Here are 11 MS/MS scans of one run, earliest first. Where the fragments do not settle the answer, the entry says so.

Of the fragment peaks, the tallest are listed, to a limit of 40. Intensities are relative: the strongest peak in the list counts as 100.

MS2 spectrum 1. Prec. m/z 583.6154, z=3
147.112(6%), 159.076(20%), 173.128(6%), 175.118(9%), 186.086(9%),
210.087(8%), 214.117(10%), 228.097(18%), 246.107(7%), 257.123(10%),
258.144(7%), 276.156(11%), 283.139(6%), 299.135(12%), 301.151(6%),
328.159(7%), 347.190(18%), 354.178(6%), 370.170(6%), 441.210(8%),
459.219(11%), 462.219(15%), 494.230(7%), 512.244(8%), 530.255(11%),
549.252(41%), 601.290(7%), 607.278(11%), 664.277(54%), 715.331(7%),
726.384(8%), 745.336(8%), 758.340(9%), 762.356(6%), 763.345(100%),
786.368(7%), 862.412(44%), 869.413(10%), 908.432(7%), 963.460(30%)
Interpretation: ASSAAAAANATVVDSN[+0.9840]AEK
Conf.: 0.99
Calculated monoisotopic mass: 1747.8224 Da; Precursor neutral mass: 1747.824 Da; Residues whose order the peaks leave open: A1-S2
Fragment matches:
ion	m/z
y1	147.112
y2	276.156
y3	347.190
y4	462.219
y5	549.252
y6	664.277
y7	763.345
y8	862.412
y9	963.460
b2	159.076
b3	246.107
b6	459.219
b7	530.255
b8	601.290
b9	715.331
b10	786.368
y2-H2O	258.144
y7-H2O	745.336
b3-H2O	228.097
b4-H2O	299.135
b5-H2O	370.170
b6-H2O	441.210
b7-H2O	512.244
b11-H2O	869.413
internal AN	186.086
internal AAA	214.117
internal AAN	257.123
internal SAAA	301.151
internal AAAN	328.159

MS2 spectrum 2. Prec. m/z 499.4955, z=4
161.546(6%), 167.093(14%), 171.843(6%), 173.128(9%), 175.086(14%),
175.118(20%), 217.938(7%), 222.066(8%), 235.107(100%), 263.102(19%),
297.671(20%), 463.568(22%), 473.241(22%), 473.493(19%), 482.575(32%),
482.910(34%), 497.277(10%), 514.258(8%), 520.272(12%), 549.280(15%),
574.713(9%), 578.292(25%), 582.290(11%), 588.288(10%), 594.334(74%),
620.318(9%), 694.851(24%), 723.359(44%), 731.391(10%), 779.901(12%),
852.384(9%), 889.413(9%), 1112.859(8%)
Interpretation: DFSSLGPQTHH[+57.0215]HPPPQR
Conf.: 0.35
Other candidates: DFSSLGPQTH[+57.0215]HHPPPQR (0.35)
The fragments leave the site open.
Precursor neutral mass: 1993.953 Da
Fragment matches (best match):
ion	m/z
y1	175.118
y4	497.277
y5	594.334
y5²⁺	297.671
y6	731.391
y9²⁺	582.290
y11²⁺	694.851
y11³⁺	463.568
y12²⁺	723.359
y12³⁺	482.575
y13²⁺	779.901
y13³⁺	520.272
y14³⁺	549.280
y15³⁺	578.292
b2	263.102
a2	235.107
y12³⁺ M+1	482.910

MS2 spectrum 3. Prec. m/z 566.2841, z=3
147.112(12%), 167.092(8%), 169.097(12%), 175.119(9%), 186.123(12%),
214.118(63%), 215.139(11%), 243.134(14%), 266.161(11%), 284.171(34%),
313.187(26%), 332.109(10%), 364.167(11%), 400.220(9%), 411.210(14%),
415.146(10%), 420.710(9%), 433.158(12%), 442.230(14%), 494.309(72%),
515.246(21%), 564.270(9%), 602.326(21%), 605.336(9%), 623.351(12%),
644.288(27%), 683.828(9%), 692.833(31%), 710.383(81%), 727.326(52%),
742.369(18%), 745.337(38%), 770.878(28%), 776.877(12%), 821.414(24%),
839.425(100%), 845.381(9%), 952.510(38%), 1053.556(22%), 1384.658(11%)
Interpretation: [+57.0215]-VGVSDETLESEPLHK
Conf.: 0.90
Calculated monoisotopic mass: 1695.8315 Da; Precursor neutral mass: 1695.830 Da; Residues whose order the peaks leave open: P12-L13
Fragment matches:
ion	m/z
y1	147.112
y2	284.171
y4	494.309
y5	623.351
y6	710.383
y7	839.425
y8	952.510
y9	1053.556
y12	1384.658
y12²⁺	692.833
y13²⁺	742.369
y14²⁺	770.878
b2	214.118
b3	313.187
b4	400.220
b5	515.246
b6	644.288
b7	745.337
y2-H2O	266.161
y5-H2O	605.336
y7-H2O	821.414
y7-H2O²⁺	411.210
y12-H2O²⁺	683.828
b7-H2O	727.326
a2	186.123
internal TL	215.139
internal LE	243.134
internal SDE	332.109
internal SDET	433.158

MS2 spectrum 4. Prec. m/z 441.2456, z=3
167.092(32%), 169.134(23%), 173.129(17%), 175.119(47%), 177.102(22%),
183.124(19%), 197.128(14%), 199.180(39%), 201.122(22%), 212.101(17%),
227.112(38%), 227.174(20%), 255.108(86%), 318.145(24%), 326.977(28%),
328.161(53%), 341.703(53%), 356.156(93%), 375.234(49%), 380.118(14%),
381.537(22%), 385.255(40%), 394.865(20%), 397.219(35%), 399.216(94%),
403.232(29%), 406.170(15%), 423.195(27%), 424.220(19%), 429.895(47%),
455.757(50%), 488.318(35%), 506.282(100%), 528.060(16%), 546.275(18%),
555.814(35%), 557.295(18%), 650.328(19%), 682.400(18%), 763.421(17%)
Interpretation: NPVTLDH[+57.0215]LSLR
Conf.: 0.90
Calculated monoisotopic mass: 1320.7150 Da; Precursor neutral mass: 1320.715 Da; Residues whose order the peaks leave open: S9-L10
Fragment matches:
ion	m/z
y1	175.119
y3	375.234
y4	488.318
y5	682.400
y5²⁺	341.703
y6²⁺	399.216
y7²⁺	455.757
y8²⁺	506.282
y9²⁺	555.814
y10³⁺	403.232
b2	212.101
internal LDH[+57.0215]	423.195

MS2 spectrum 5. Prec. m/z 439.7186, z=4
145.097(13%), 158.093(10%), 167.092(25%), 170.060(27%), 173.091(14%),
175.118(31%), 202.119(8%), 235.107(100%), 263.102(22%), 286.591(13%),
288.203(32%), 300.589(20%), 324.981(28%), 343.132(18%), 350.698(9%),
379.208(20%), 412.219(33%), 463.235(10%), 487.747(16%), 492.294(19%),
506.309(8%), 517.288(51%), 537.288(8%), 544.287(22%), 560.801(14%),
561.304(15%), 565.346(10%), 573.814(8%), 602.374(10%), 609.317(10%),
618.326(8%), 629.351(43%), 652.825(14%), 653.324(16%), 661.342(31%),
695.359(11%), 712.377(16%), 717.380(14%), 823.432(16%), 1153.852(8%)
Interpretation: DFATSNSPLH[+57.0215]HLGFR
Conf.: 0.75
Precursor neutral mass: 1754.845 Da
Fragment matches:
ion	m/z
y1	175.118
y3	379.208
y4	492.294
y5	629.351
y6	823.432
y6²⁺	412.219
y8²⁺	517.288
y9²⁺	560.801
y11²⁺	661.342
b2	263.102
y1-NH3	158.093
y10-NH3²⁺	609.317
y11-NH3²⁺	652.825
a2	235.107
internal AT-CO	145.097
internal AT	173.091
y9²⁺ M+1	561.304
y11-NH3²⁺ M+1	653.324

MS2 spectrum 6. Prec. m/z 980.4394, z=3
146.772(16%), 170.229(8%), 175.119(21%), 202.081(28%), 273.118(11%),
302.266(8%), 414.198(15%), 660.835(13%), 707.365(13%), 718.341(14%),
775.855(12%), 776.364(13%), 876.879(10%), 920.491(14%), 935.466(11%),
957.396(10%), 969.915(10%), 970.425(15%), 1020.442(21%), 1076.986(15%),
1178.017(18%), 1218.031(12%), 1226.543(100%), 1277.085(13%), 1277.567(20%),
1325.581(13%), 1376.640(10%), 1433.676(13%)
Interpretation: SNANTPSDITGESDDDREDIFAAANSAR
Conf.: 0.99
Calculated monoisotopic mass: 2938.2813 Da; Precursor neutral mass: 2938.296 Da; Residues whose order the peaks leave open: S1-N2, S7-D8, G11-E12, S13-D14, R17-D19, I20-A27
Fragment matches:
ion	m/z
y1	175.119
y9	920.491
y12²⁺	660.835
y13²⁺	718.341
y14²⁺	775.855
y16²⁺	876.879
y18²⁺	969.915
y19²⁺	1020.442
y20²⁺	1076.986
y22²⁺	1178.017
y23²⁺	1226.543
y24²⁺	1277.085
b2	202.081
b3	273.118
y23-NH3²⁺	1218.031
y25-NH3²⁺	1325.581
y18²⁺ M+1	970.425

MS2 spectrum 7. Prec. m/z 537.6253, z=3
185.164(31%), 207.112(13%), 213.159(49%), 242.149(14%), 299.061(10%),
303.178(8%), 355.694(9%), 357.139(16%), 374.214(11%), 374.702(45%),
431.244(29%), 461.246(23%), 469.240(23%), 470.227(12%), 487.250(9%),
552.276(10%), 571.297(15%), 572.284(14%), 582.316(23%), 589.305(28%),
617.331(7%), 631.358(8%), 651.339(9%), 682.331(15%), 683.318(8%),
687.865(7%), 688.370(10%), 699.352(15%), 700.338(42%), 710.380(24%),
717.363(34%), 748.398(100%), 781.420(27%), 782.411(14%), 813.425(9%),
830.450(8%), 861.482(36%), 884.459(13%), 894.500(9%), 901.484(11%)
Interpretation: unidentified
Precursor neutral mass: 1609.854 Da

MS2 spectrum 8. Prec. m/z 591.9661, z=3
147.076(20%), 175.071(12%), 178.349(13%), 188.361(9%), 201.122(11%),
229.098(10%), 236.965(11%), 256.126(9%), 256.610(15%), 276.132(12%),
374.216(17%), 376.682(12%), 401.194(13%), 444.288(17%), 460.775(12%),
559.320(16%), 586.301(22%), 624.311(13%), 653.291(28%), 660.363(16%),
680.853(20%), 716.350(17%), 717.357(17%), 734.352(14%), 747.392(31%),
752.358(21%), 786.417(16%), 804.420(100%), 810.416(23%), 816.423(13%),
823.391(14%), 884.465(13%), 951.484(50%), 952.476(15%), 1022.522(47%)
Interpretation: SSGGD[-18.0106]GPLVAFGSTDGVIR
Conf.: 0.70
Precursor neutral mass: 1772.876 Da
Fragment matches:
ion	m/z
y4	444.288
y5	559.320
y6	660.363
y7	747.392
y8	804.420
y9	951.484
y10	1022.522
b2	175.071
b8	653.291
b9	752.358
b10	823.391
y8-H2O	786.417
b9-H2O	734.352
a2	147.076
internal AFG	276.132

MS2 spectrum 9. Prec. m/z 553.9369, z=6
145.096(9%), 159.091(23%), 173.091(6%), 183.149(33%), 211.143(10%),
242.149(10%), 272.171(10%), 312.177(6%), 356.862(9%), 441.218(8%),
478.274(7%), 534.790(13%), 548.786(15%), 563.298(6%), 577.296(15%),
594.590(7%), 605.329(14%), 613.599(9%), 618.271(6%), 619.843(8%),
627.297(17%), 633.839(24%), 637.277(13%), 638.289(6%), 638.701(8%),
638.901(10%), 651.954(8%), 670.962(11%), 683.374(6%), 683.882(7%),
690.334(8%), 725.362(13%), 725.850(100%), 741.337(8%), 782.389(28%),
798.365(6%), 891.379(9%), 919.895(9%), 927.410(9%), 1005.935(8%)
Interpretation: IQVHPTHPWLVTADDSDH[+57.0215]VSVWNWEHR
Conf.: 0.20
Other candidates: IQVHPTH[+57.0215]PWLVTADDSDHVSVWNWEHR (0.10)
The fragments leave the site open.
Precursor neutral mass: 3317.578 Da
Fragment matches (best match):
ion	m/z
y2	312.177
y3	441.218
y4	627.297
y5	741.337
y6	927.410
y14²⁺	919.895
y14³⁺	613.599
y15³⁺	637.277
y16²⁺	1005.935
y16³⁺	670.962
b2	242.149
b4	478.274
b9²⁺	548.786
b10²⁺	605.329
immonium W	159.091

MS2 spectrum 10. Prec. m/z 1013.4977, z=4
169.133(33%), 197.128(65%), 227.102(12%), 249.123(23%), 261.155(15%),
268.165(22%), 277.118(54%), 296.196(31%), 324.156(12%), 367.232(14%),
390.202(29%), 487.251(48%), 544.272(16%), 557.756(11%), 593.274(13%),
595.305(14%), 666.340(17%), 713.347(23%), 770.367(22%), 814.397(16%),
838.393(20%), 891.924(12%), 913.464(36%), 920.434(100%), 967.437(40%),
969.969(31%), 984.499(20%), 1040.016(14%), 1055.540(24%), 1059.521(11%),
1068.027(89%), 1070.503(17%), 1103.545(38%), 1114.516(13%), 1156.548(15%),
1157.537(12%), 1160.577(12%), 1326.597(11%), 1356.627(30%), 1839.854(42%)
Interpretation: no confident match
Precursor neutral mass: 4049.962 Da

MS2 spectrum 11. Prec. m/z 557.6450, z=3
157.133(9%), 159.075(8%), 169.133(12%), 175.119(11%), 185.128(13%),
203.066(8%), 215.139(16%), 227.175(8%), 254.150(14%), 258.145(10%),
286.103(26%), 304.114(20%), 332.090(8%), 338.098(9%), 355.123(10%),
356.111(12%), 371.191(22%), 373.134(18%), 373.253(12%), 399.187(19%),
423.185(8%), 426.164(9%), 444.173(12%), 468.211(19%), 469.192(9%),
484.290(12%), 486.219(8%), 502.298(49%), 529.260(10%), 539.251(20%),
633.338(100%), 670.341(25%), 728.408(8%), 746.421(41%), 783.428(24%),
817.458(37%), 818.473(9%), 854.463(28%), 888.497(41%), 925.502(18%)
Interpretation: SDTIAS[-18.0106]LLAALMEVVR
Conf.: 0.80
Precursor neutral mass: 1669.913 Da
Fragment matches:
ion	m/z
y1	175.119
y3	373.253
y4	502.298
y5	633.338
y6	746.421
y7	817.458
y8	888.497
b2	203.066
b3	304.114
b7	670.341
b8	783.428
b9	854.463
b10	925.502
y4-H2O	484.290
y6-H2O	728.408
b3-H2O	286.103
b4-H2O	399.187
b6-H2O	539.251
internal IA-CO	157.133
internal IA	185.128
internal TI	215.139
internal LL	227.175
internal IAS[-18.0106]	254.150

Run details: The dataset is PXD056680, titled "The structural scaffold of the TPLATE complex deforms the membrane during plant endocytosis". The sample is from Arabidopsis thaliana. The proteins underwent trypsin digestion.